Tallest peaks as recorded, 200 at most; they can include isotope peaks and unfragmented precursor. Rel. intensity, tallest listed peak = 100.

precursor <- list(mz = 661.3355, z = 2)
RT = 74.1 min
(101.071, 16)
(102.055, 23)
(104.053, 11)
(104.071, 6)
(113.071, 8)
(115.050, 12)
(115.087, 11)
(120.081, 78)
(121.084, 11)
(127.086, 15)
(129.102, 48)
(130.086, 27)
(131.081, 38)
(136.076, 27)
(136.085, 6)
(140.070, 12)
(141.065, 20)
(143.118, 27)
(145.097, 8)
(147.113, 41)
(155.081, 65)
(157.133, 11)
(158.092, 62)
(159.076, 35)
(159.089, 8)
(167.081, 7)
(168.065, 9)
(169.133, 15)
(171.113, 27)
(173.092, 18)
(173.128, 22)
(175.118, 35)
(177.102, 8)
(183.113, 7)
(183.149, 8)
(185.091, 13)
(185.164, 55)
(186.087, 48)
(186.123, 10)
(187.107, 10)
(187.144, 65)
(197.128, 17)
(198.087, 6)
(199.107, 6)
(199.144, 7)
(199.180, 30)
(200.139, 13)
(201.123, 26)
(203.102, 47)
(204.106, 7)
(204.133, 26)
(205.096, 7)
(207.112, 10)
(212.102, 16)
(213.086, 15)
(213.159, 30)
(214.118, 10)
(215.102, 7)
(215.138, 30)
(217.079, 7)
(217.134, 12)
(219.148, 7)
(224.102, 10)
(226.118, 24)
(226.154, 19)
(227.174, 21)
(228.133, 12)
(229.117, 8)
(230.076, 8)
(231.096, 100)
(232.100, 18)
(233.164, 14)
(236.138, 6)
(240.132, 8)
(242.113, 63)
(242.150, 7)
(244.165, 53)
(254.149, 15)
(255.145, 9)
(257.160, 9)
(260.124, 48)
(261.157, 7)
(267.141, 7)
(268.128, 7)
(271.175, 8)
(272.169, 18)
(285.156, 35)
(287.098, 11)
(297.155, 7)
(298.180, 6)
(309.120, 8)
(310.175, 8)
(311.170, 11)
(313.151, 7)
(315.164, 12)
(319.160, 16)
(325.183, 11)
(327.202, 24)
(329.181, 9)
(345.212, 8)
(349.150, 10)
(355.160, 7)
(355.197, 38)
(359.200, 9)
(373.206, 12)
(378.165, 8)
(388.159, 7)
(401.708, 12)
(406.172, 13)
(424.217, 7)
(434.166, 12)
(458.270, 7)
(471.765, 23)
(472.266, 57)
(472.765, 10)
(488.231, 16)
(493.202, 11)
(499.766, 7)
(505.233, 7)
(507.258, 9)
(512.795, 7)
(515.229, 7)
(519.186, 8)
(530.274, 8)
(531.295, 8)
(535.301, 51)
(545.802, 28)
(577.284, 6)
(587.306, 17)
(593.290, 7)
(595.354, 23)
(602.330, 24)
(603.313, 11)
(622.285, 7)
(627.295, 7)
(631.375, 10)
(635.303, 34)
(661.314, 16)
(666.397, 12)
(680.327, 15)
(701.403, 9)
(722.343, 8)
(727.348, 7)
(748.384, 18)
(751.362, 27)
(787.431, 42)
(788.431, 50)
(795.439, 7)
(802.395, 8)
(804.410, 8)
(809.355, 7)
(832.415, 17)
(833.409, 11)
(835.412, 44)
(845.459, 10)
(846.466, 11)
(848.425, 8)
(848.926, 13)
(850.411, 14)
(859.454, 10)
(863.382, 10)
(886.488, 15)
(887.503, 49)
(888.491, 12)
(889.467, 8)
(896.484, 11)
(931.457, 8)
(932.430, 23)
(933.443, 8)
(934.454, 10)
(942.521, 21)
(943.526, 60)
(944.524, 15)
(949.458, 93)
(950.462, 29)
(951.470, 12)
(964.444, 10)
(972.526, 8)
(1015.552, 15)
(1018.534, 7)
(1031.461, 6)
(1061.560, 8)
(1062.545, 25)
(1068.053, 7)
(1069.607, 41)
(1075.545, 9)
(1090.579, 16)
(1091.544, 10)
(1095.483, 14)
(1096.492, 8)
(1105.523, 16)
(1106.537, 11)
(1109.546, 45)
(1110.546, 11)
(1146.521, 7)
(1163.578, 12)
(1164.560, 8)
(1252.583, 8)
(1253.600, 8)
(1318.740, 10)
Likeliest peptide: SATINSIFDEPK - secure, 99%
Theoretical neutral mass: 1320.6561 Da | Precursor mass error: +0.2 ppm | Bond coverage: 10 of 11 | From protein: AIG1-type G domain-containing protein (AXG93_3296s1110, A0A176WM66) | Organism: Marchantia polymorpha | Measured neutral mass: 1320.656 Da
Fragment ions: imm E at 102.06; imm F at 120.08; imm F 13C at 121.08; y1-H2O at 129.10; y1-NH3 at 130.09; a2 at 131.08; b2-H2O at 141.07; y1 at 147.11; b2 at 159.08; y2-H2O at 226.15; b3-H2O at 242.11; y2 at 244.17; b3 at 260.12; int(INS-H2O) at 297.16; int(TIN-H2O) at 311.17; int(INS) at 315.16; int(TIN) at 329.18; a4 at 345.21; b4-H2O at 355.20; b4 at 373.21; y4 at 488.23; y5 at 635.30; y6 at 748.38; y7 at 835.41; b9-H2O at 931.46; b9-NH3 at 932.43; b9 at 949.46; b9 13C at 950.46; b9 13C2 at 951.47; y9 at 1062.55; y10 at 1163.58
Likely also present: GGDGFVSLEVSPR (2+, m/z 660.33): b2 at 115.05; y1 at 175.12; b3 at 230.08; y2 at 272.17; b4 at 287.10; y3 at 359.20; b5 at 434.17; y4 at 458.27; y7 at 787.43; y10 at 1090.58

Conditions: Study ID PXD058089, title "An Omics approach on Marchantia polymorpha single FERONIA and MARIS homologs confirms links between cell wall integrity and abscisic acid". Organism: Marchantia polymorpha. Recorded for this sample: run type: fraction series; material: thallus with rhizoids; pooled conditions: Tak-1, Tak-2, Mpfer-1, Mpmri-1; extract: strong cation exchange fractionation; fraction: SCX fraction 6. The enzyme used for digestion was trypsin. Spectra were acquired by HCD fragmentation; the instrument was Q Exactive Plus.